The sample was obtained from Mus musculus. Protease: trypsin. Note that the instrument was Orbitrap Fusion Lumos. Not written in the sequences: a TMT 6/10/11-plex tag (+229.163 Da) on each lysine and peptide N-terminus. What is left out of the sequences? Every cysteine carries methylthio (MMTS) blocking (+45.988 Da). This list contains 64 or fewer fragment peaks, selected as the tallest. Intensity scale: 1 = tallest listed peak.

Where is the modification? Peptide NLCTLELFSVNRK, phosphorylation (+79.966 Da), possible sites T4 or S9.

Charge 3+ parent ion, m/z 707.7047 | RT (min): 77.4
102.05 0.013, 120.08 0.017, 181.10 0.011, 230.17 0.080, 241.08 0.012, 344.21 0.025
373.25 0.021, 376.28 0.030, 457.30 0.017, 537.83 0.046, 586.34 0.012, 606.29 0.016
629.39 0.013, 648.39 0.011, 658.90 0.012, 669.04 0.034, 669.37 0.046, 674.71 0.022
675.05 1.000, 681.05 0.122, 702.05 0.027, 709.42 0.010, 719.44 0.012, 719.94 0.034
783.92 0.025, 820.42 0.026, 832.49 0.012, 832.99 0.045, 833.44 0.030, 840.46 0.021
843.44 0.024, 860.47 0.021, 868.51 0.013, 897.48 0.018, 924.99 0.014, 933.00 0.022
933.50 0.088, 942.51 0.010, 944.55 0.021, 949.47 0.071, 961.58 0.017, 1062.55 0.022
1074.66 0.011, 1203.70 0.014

The modified site is S9, giving NLCTLELFS(+79.97)VNRK. A fit to b5 at 820.42, b6 at 949.47 and b7 at 1062.55 is obtained with S9 and not with T4.

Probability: 0.99
Ions assigned: 102.05 = imm. E; 120.08 = imm. F; 230.17 = whole tag; 344.21 = b1; 373.25 = y4^2+; 376.28 = y1; 457.30 = b2; 537.83 = y7-98^2+; 606.29 = b3; 629.39 = y3-17; 658.90 = y9-98^2+; 675.05 = prec-98^3+; 709.42 = y10-98^2+; 783.92 = y11-98^2+; 820.42 = b5; 840.46 = y12-98^2+; 949.47 = b6; 961.58 = y6-98; 1062.55 = b7; 1074.66 = y7-98; 1203.70 = y8-98